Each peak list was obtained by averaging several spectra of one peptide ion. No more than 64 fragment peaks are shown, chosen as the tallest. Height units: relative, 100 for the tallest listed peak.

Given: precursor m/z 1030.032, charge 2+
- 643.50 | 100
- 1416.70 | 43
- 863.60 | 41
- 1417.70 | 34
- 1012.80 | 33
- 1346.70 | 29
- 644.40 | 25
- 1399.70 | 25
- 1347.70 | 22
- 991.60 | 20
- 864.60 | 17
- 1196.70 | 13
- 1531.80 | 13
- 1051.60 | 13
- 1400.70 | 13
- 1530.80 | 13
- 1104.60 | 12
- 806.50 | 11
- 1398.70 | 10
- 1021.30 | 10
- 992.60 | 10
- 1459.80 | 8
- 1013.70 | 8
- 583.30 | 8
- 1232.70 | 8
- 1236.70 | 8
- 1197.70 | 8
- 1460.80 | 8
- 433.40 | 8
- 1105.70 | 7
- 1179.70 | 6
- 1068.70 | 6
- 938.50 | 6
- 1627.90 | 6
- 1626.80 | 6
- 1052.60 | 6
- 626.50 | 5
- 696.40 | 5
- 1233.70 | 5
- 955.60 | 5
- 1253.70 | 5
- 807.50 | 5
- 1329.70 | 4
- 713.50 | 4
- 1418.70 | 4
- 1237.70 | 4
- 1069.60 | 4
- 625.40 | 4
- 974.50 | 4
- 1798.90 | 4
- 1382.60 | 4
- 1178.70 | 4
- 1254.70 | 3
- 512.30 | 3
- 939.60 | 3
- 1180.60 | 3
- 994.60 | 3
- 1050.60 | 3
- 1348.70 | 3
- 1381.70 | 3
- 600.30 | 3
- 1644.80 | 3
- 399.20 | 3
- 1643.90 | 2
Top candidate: QSAEIAINQLQGYPLGNSR - 99%
Modified residues: none; Chemical formula: C88H143N27O30; Calculated mass: 2058.0494 Da; Share of listed intensity explained: 90%; Bond coverage: 11 of 18; Species: Schizosaccharomyces pombe; Stretches of unproven order: Q1-E4, P14-L15, G16-R19
Peak assignments: 399.20 b4-17, 433.40 y4, 512.30 b5-17, 583.30 b6-17, 600.30 b6, 625.40 y6-18, 626.50 y6-17, 643.50 y6, 644.40 y6+i, 696.40 b7-17, 713.50 b7, 806.50 y7, 807.50 y7+i, 863.60 y8, 864.60 y8+i, 938.50 b9-17, 939.60 b9-17+i, 955.60 b9, 974.50 y9-17, 991.60 y9, 992.60 y9+i, 1021.30 precursor-18(2+), 1050.60 b10-18, 1051.60 b10-17, 1052.60 b10-17+i, 1068.70 b10, 1069.60 b10+i, 1104.60 y10, 1105.70 y10+i, 1178.70 b11-18, 1179.70 b11-17, 1180.60 b11-17+i, 1196.70 b11, 1197.70 b11+i, 1232.70 y11, 1233.70 y11+i, 1236.70 b12-17, 1237.70 b12-17+i, 1253.70 b12, 1254.70 b12+i, 1329.70 y12-17, 1346.70 y12, 1347.70 y12+i, 1398.70 b13-18, 1399.70 b13-17, 1400.70 b13-17+i, 1416.70 b13, 1417.70 b13+i, 1459.80 y13, 1460.80 y13+i, 1530.80 y14, 1531.80 y14+i, 1643.90 y15, 1644.80 y15+i

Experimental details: The origin of the sample is Schizosaccharomyces pombe. Fragmentation used: CID. Fragment masses are of low resolution, good to about 0.5 m/z.